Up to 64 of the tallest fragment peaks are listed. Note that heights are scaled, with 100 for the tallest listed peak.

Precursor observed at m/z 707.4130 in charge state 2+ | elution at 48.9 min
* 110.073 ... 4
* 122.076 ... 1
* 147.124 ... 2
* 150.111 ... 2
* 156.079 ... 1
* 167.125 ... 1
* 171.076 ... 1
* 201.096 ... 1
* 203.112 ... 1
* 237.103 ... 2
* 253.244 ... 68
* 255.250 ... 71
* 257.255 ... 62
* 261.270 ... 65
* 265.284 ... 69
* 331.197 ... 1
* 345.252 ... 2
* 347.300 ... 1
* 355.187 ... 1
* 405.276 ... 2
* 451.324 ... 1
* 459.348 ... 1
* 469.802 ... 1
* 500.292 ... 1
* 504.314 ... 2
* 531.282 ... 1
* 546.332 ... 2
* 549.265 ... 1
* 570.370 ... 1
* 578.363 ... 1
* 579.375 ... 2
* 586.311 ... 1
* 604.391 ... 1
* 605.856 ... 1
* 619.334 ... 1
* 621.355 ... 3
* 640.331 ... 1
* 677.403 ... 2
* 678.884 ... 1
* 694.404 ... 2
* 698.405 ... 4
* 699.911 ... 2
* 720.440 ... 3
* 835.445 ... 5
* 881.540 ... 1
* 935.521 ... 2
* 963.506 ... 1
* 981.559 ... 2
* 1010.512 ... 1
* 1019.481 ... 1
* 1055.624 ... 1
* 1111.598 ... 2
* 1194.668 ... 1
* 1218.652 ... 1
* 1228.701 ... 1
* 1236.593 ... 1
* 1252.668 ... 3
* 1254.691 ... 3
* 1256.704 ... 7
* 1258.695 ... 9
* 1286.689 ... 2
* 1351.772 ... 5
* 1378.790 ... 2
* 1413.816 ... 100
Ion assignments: 451.324 y1 +K(tmtpro) | 579.375 y2 +Q | 694.404 y3 +D | 981.559 y6 +STV | 621.355 b3 +(tmtpro)-QST | 835.445 b5 +VD | 963.506 b6 +Q | 405.276 a1 | 698.405 parent-18^2+ | 1413.816 parent
Best hit: (tmtpro)-QSTVDQK(tmtpro) 90%
Modified residues: a TMTpro tag on the N-terminus and a TMTpro tag on K7; Theoretical neutral mass: 1412.8120 Da; Matched intensity: 23%; Backbone bonds with an ion: 5 of 6; Neutral mass: 1412.811 Da

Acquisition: The sample under study is from Cricetulus griseus. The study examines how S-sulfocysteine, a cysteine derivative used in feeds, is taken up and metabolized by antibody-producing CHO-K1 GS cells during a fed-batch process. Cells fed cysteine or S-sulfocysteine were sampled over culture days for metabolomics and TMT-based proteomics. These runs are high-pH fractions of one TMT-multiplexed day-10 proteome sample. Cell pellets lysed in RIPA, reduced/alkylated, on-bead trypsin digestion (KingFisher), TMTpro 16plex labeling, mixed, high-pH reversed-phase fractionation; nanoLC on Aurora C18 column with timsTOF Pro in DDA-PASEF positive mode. Recorded for this sample: run type: fraction series; strain: CHO-K1 GS; material: cells; extract: tryptic peptides, high pH reversed-phase fraction; fraction: fraction 2. Proteins were proteolysed with trypsin. For these measurements the instrument was timsTOF Pro.